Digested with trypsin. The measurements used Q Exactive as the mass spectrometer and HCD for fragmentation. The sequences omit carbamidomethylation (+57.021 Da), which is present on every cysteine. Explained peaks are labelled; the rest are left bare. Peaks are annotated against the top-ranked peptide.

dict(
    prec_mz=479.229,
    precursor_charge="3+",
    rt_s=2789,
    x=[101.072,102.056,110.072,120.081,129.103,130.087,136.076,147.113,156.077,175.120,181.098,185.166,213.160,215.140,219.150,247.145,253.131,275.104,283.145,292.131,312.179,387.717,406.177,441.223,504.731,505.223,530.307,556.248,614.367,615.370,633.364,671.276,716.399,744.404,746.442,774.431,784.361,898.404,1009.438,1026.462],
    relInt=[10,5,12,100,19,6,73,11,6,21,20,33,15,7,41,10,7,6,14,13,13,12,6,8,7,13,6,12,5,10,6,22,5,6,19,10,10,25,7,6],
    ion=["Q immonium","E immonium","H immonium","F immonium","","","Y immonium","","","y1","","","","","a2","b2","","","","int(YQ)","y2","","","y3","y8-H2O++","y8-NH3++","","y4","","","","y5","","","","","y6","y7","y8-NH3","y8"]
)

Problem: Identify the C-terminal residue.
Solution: Arginine, symbol R.

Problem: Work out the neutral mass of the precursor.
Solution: 1434.665 Da, where the mass equals 3 times (m/z − 1.00728).

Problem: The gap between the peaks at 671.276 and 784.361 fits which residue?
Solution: Between the peaks lies a gap of 113.085, matching leucine or isoleucine (L/I), for which the residue mass is 113.084.

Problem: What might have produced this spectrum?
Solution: VFYQNLDDEHR
How sure: 0.99

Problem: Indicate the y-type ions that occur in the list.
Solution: y1, y2, y3, y4, y5, y6, y7 and y8.

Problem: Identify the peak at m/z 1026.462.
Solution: m/z 1026.462 corresponds to y8, i.e. the last 8 residues (QNLDDEHR), charge 1+.